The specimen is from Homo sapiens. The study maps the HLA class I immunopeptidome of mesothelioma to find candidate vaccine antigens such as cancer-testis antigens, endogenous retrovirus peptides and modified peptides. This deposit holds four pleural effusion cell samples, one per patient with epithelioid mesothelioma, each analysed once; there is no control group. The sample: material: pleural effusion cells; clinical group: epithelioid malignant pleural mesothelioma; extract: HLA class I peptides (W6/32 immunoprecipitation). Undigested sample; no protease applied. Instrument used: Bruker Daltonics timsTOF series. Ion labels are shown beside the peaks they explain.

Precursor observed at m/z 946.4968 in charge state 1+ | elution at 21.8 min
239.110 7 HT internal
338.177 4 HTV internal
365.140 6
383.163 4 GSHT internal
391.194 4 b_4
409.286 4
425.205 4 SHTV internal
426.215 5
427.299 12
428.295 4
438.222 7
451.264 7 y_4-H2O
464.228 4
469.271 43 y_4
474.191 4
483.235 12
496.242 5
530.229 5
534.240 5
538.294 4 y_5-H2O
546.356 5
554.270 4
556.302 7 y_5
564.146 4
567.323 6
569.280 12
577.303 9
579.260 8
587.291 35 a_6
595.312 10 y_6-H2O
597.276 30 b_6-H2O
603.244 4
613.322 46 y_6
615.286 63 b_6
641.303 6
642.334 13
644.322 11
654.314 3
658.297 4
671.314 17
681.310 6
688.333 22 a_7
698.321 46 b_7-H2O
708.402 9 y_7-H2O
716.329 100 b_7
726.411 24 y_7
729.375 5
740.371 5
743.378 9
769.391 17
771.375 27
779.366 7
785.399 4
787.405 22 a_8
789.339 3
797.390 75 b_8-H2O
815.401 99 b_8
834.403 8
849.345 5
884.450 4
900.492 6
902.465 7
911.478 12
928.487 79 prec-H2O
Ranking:
1) GYIGSHTVL, confident, 99%
Mods: none; Formula: C43H67N11O13; Intensity explained: 71%; Bond coverage: 7 of 8; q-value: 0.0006; Protein match: UDP-glucose 4-epimerase (GALE, Q14376); Protein positions: 12-20; Taxon: Homo sapiens; Observed mass: 945.490 Da; Residues the ladder does not order: G1-Y2